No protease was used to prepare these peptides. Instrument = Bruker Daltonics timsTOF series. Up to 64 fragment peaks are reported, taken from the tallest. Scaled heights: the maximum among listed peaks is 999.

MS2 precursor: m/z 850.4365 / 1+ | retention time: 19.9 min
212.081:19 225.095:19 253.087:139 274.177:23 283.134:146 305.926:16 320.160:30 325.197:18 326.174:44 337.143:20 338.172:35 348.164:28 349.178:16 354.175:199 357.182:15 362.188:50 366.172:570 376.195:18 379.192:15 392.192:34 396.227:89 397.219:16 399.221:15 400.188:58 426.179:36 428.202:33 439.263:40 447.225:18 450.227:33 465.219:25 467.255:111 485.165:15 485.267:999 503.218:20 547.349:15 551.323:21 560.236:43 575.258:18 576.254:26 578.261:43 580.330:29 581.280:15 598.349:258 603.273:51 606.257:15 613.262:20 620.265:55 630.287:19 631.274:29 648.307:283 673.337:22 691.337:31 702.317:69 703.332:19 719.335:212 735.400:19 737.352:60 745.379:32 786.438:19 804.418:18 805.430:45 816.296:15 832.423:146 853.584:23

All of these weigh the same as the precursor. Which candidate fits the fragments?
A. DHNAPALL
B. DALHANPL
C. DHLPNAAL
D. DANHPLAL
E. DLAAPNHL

The peptide is DHLPNAAL (C). Matching b and y ions: 5 for A, 2 for B, 8 for C, 3 for D and 2 for E.

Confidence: 99%
Fragment ions: 225.095 a2; 253.087 b2; 274.177 y3; 283.134 int. PNA; 338.172 a3; 354.175 int. PNAA; 366.172 b3; 485.267 y5; 560.236 b5-17; 598.349 y6; 630.287 b6-18; 631.274 b6-17; 648.307 b6; 691.337 a7; 702.317 b7-17; 703.332 b7-17 13C; 719.335 b7; 735.400 y7; 832.423 precursor-18